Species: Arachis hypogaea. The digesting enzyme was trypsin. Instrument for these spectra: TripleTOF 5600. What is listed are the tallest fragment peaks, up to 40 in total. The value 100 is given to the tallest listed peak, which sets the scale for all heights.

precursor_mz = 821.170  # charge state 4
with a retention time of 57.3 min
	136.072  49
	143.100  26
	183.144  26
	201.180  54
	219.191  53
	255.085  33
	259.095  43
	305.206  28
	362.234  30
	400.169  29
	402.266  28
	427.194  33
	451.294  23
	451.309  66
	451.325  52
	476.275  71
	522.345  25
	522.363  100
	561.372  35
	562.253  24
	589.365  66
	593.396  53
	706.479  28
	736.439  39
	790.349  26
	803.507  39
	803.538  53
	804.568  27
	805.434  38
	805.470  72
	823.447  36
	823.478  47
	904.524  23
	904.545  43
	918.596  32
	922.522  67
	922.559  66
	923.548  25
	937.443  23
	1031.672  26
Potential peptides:
1. [iTRAQ8plex]-GNIFSVPSNQYAEFNMFLDPLAAK[iTRAQ8plex], very likely
Chemical formula: C137[13C]14H229N35[15N]2O42S
Calculated monoisotopic mass: 3280.7052 Da
Precursor neutral mass: 3280.651 Da
Annotated peaks: 362.234 b1, 402.266 y5++, 427.194 PSNQ internal, 451.325 y1, 476.275 b2, 522.363 y2, 561.372 a3, 589.365 b3, 593.396 y3, 706.479 y4, 736.439 b4, 803.538 y5, 823.447 b5, 904.524 b6-H2O, 922.522 b6